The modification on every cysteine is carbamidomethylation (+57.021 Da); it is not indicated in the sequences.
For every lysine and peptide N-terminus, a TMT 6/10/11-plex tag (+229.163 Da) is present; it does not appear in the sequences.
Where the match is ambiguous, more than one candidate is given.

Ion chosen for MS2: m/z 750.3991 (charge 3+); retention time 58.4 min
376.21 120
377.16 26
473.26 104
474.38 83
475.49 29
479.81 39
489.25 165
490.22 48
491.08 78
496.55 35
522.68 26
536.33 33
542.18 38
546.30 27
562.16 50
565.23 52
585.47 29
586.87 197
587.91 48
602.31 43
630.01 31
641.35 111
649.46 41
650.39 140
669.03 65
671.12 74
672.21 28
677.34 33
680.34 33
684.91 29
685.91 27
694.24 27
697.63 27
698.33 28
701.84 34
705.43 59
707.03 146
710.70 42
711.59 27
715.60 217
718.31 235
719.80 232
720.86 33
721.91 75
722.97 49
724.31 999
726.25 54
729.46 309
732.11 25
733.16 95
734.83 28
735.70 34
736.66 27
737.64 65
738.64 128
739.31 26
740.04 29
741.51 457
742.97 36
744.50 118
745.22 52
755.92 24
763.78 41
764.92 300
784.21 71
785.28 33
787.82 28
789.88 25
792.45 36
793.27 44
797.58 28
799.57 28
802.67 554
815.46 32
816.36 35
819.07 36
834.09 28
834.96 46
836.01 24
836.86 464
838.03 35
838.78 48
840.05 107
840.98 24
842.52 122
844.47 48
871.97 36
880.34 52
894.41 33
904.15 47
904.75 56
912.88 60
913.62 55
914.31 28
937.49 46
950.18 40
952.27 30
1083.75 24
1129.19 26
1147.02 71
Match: SQILIQNGSEIDCADK (99%)
Modified residues: only the fixed ones
Elemental formula: C89[13C]8H163N23[15N]2O33S
Theoretical neutral mass: 2248.1775 Da
Precursor error: -0.9 ppm
Share of listed intensity explained: 24%
Protein: Serine/threonine-protein phosphatase 6 regulatory ankyrin repeat subunit C (Ankrd52, Q8BTI7)
Protein positions: 322-337
Species: Mus musculus
Measured neutral mass: 2248.175 Da
Residues the ladder does not order: S1-I5, Q6-E10, D12-C13
Fragment annotation:
* 376.21 = y1+
* 377.16 = y1+ isotope
* 491.08 = y2+
* 562.16 = y3+
* 641.35 = b10-H2O++
* 650.39 = b10++
* 707.03 = b11++
* 724.31 = y11-H2O++
* 733.16 = y11++
* 744.50 = parent-H2O+++
* 784.21 = b5+
* 785.28 = b5+ isotope
* 950.18 = y6+

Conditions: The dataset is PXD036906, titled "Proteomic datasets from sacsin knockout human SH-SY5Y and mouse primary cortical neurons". Species sampled: Mus musculus. Proteolytic enzyme: trypsin. Acquired with CID fragmentation. Low-resolution MS/MS; allow 0.5 m/z on fragment masses.